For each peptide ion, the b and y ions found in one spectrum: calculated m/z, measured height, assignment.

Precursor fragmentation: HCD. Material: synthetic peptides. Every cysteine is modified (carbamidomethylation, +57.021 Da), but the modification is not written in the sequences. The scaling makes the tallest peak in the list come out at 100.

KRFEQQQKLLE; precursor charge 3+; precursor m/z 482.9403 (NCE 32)
148.060:100 = y1
261.145:28 = y2
281.161:6 = b4++
409.219:10 = b6++
473.249:10 = b7++
502.324:10 = y4
537.296:31 = b8++
561.314:12 = b4
593.838:57 = b9++
630.382:8 = y5
650.380:25 = b10++
689.373:11 = b5
817.432:16 = b6
945.490:22 = b7

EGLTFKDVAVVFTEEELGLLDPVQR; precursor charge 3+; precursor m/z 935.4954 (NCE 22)
175.119:13 = y1
303.178:4 = y2
499.299:91 = y4
580.322:7 = b11++
614.326:100 = y5
704.380:6 = b13++
727.410:66 = y6
768.901:6 = b14++
833.422:15 = b15++
840.494:64 = y7
897.515:98 = y8
897.943:53 = b16++
954.485:28 = b17++
961.499:7 = b9
982.996:44 = b18++
1010.599:21 = y9
1039.538:30 = b19++
1060.567:28 = b10
1096.080:17 = b20++
1153.594:17 = b21++
1159.636:33 = b11
1268.684:5 = y11
1306.704:13 = b12

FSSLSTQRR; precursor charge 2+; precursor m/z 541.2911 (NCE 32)
175.119:100 = y1
235.108:56 = b2
280.667:6 = y4++
322.140:26 = b3
324.183:14 = y5++
331.220:7 = y2
380.725:19 = y6++
424.241:56 = y7++
435.224:6 = b4
459.279:4 = y3
467.757:66 = y8++
522.256:3 = b5
560.326:15 = y4
647.358:33 = y5
760.442:9 = y6
847.474:20 = y7
907.463:44 = b8
934.506:10 = y8

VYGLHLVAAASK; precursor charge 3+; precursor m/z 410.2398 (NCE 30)
147.113:48 = y1
234.145:44 = y2
263.139:10 = b2
305.182:16 = y3
376.219:18 = y4
398.737:100 = y8++
447.256:31 = y5
483.790:51 = y10++
546.325:55 = y6
565.322:75 = y11++
659.409:50 = y7
683.388:14 = b6
796.468:21 = y8

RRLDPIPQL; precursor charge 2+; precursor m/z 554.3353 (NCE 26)
132.102:2 = y1
271.164:4 = b4++
313.210:5 = b2
357.213:89 = y3
376.232:10 = b6++
424.759:4 = b7++
470.297:2 = y4
488.788:16 = b8++
541.320:100 = b4
567.350:63 = y5
751.457:20 = b6

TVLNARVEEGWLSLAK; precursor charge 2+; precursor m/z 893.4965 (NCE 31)
147.113:73 = y1
201.123:48 = b2
218.150:100 = y2
314.207:6 = b3
331.234:38 = y3
418.266:75 = y4
531.350:29 = y5
628.325:59 = b11++
684.867:33 = b12++
717.429:5 = y6
728.383:45 = b13++
774.451:26 = y7
793.438:28 = y14++
883.500:34 = b8
903.493:23 = y8
1012.542:48 = b9
1032.536:8 = y9
1069.564:77 = b10
1131.604:19 = y10
1255.643:87 = b11
1368.727:63 = b12
1455.759:69 = b13
1568.843:59 = b14
1585.870:11 = y14
1639.880:47 = b15

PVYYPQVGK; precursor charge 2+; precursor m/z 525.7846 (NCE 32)
147.113:32 = y1
197.128:79 = b2
204.134:33 = y2
216.134:3 = y4++
303.203:16 = y3
360.192:30 = b3
431.261:3 = y4
523.255:12 = b4
528.314:100 = y5
620.308:7 = b5
691.377:31 = y6
748.366:9 = b6
854.441:73 = y7
953.509:23 = y8

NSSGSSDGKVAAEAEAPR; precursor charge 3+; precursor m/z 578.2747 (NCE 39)
175.119:16 = y1
202.082:35 = b2
272.172:19 = y2
289.114:2 = b3
343.209:37 = y3
472.251:17 = y4
543.289:47 = y5
549.799:5 = y11++
650.828:4 = y13++
672.331:35 = y6
694.344:6 = y14++
722.855:9 = y15++
743.368:57 = y7
766.371:13 = y16++
809.887:3 = y17++
814.405:100 = y8
913.474:61 = y9
1041.569:6 = y10
1098.590:9 = y11
1213.617:3 = y12

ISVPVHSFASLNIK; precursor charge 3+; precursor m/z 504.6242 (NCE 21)
147.113:1 = y1
201.123:18 = b2
260.197:1 = y2
287.682:1 = y5++
300.192:1 = b3
317.190:1 = b6++
323.200:1 = y6++
360.706:1 = b7++
374.240:1 = y3
396.734:1 = y7++
397.245:1 = b4
434.240:1 = b8++
440.250:1 = y8++
487.324:1 = y4
508.780:8 = y9++
558.314:2 = y10++
574.356:2 = y5
606.840:100 = y11++
626.838:1 = b12++
633.372:1 = b6
645.393:2 = y6
656.375:62 = y12++
699.891:80 = y13++
792.461:1 = y7
879.493:3 = y8
1016.552:1 = y9
1115.621:1 = y10
1212.674:1 = y11
1252.668:1 = b12

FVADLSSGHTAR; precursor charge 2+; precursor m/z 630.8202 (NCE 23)
175.119:6 = y1
246.156:6 = y2
247.144:71 = b2
314.662:1 = y6++
318.181:16 = b3
347.204:9 = y3
358.178:2 = y7++
414.720:8 = y8++
433.208:26 = b4
472.233:14 = y9++
484.263:7 = y4
507.752:100 = y10++
508.246:31 = b10++
541.284:15 = y5
546.292:13 = b5
557.286:19 = y11++
628.316:26 = y6
633.324:4 = b6
715.348:55 = y7
720.356:1 = b7
777.378:1 = b8
828.432:18 = y8
914.437:2 = b9
943.459:19 = y9
1014.496:58 = y10
1015.484:19 = b10
1086.521:2 = b11
1113.565:1 = y11

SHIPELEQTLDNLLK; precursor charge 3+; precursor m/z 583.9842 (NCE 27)
147.113:27 = y1
225.098:41 = b2
260.197:15 = y2
338.182:93 = b3
339.184:21 = b6++
403.706:25 = b7++
408.745:12 = y7++
467.735:8 = b8++
487.324:16 = y4
518.259:16 = b9++
564.278:70 = b5
602.351:65 = y5
677.362:73 = b6
715.435:65 = y6
806.404:43 = b7
816.483:100 = y7
934.463:9 = b8
944.541:35 = y8
1073.584:8 = y9